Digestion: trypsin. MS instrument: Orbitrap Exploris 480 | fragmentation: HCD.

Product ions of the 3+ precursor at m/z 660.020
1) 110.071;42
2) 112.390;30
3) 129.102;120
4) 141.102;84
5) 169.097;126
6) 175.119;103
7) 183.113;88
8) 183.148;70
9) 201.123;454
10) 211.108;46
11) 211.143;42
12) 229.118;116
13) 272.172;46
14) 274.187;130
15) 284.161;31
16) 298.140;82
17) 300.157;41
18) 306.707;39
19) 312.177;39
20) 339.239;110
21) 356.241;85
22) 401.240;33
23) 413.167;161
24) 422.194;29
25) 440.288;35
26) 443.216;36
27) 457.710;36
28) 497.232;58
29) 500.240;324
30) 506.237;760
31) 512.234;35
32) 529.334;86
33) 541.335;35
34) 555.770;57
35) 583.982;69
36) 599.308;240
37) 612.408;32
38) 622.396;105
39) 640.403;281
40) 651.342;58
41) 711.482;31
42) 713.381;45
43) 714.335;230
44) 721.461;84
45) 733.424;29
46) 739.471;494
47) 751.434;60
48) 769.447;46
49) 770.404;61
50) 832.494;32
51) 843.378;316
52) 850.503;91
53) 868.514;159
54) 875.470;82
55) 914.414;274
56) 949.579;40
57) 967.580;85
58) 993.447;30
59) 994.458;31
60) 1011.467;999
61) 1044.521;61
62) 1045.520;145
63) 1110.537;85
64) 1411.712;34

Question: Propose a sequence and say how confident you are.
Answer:
- EVPLKTTVVPAEDVGMHR (99%)

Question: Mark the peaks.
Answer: 175.119: y1; 312.177: y2; 443.216: y3; 500.240: y4; 599.308: y5; 300.157: y5 2+; 714.335: y6; 843.378: y7; 422.194: y7 2+; 914.414: y8; 457.710: y8 2+; 1011.467: y9; 506.237: y9 2+; 1110.537: y10; 555.770: y10 2+; 1411.712: y13; 770.404: y14 2+; 875.470: y16 2+; 583.982: y16 3+; 229.118: b2; 769.447: b7; 868.514: b8; 967.580: b9; 993.447: y9-H2O; 497.232: y9-H2O 2+; 211.108: b2-H2O; 751.434: b7-H2O; 850.503: b8-H2O; 949.579: b9-H2O; 201.123: a2; 141.102: int PA-CO; 169.097: int PA; 183.148: int PL-CO; 211.143: int PL; 298.140: int PAE; 339.239: int PLK; 401.240: int TTVV; 413.167: int PAED; 440.288: int PLKT; 512.234: int PAEDV; 541.335: int PLKTT; 640.403: int PLKTTV; 110.071: imm. H; 994.458: y9-H2O isotope